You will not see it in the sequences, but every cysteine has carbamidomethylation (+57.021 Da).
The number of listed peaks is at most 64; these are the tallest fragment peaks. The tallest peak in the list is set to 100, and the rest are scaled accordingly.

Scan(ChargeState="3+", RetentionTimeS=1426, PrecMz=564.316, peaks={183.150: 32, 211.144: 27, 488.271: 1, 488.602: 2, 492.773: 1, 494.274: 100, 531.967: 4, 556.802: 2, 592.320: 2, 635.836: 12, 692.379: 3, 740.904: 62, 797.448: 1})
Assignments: 492.773 = y10^2, 556.802 = y11^2 +Q, 592.320 = y12^2 +A, 635.836 = y13^2 +S, 692.379 = y14^2 +I, 740.904 = y15^2 +P, 494.274 = y15^3, 797.448 = y16^2 +L, 531.967 = y16^3, 211.144 = b2 +PL, 183.150 = a2
What it could be:
1. PLPISAQSQRPGAAAAR (0.90)
Modifications: none; Elemental formula: C72H123N25O22; Explained intensity: 99%; Cleavages seen: 7 of 16

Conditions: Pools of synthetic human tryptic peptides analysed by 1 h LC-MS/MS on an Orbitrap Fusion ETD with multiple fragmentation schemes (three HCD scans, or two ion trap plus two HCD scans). The sample: run type: standard. Peptides were fragmented with HCD. Material: synthetic peptides.